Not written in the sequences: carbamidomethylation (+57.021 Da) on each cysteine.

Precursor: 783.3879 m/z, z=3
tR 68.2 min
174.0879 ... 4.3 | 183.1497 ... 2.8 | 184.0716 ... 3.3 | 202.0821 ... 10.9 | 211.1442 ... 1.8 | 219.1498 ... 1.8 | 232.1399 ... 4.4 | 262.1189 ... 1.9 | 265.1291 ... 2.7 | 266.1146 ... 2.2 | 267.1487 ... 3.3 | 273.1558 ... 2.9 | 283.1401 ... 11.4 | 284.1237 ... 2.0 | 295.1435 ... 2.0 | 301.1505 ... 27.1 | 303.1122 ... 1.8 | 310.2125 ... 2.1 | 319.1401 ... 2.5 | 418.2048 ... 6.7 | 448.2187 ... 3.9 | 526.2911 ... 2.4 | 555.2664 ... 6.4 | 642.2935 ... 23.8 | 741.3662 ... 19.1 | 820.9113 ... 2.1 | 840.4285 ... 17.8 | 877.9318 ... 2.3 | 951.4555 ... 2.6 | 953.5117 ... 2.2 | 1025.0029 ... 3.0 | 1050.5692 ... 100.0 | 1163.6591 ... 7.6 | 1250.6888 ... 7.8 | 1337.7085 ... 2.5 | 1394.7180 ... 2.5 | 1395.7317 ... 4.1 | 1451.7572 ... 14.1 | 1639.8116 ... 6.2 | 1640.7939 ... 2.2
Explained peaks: a2 174.0879; LP-CO internal 183.1497; b2-H2O 184.0716; b2 202.0821; LP internal 211.1442; y2 232.1399; FN internal 262.1189; FF-CO internal 267.1487; a3 273.1558; b3-H2O 283.1401; b3-NH3 284.1237; FF internal 295.1435; b3 301.1505; NGM internal 303.1122; PIV internal 310.2125; FNG internal 319.1401; y4 418.2048; b4 448.2187; y5 555.2664; y6 642.2935; y7 741.3662; y8 840.4285; y9 953.5117; y10 1050.5692; y11 1163.6591; y12 1250.6888; y13 1337.7085; y14 1394.7180; y14 M+1 1395.7317; y15 1451.7572; y17 1639.8116
Peptide matches:
* NSVFFNGMGGSSLPIVVSHGEGR, probability 0.99
Modified residues: none
Molecular formula: C102H158N30O32S
Theoretical neutral mass: 2347.1379 Da
Matched intensity: 94%
Bond coverage: 17 of 22
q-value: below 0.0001
Taxon: Sordaria macrospora
Neutral mass: 2347.142 Da

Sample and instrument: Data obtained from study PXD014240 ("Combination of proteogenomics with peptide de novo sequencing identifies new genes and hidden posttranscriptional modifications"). Species: Sordaria macrospora. Experimental condition: strain: R19027 (wild type); genotype: wild type; genome: PRJNA391581; material: mycelium; time: 7 days; medium: BMM liquid medium; method: trypsin digestion, pH 8. Digested with trypsin.